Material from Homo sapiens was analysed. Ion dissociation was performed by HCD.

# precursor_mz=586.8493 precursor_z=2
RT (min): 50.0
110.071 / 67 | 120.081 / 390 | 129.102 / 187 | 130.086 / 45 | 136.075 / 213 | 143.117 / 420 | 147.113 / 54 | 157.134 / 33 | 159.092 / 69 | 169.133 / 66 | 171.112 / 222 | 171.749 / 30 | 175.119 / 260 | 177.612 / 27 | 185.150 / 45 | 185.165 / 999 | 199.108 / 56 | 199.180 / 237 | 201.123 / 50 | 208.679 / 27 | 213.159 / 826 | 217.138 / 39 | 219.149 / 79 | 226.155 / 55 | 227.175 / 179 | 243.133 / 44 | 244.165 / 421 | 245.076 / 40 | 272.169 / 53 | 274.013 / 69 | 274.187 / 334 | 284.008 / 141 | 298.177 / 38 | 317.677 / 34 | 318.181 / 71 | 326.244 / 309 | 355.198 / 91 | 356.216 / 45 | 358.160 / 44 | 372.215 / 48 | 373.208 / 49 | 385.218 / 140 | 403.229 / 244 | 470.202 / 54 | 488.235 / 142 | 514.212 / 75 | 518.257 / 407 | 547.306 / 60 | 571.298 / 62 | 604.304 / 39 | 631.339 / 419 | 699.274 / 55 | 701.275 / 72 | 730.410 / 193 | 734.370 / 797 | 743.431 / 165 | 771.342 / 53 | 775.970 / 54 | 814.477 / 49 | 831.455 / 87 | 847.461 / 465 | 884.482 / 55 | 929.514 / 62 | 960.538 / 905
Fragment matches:
imm F: 120.081
y1-18: 129.102
y1-17: 130.086
y1: 147.113
a2: 185.165
LL-28 internal: 199.180
b2: 213.159
y2-18: 226.155
LL internal: 227.175
y2: 244.165
DE internal: 245.076
b3: 326.244
y3-18: 355.198
y3: 373.208
y4: 488.235
y6: 734.370
y7: 847.461
y8: 960.538
Top candidate: LVLLFVDEPK
ID confidence: very strong, 99%
Mass error: -1.0 ppm
Matched intensity: 55%
Species: Homo sapiens
Neutral mass: 1171.684 Da
Residues whose order the peaks leave open: L1-V2, F5-V6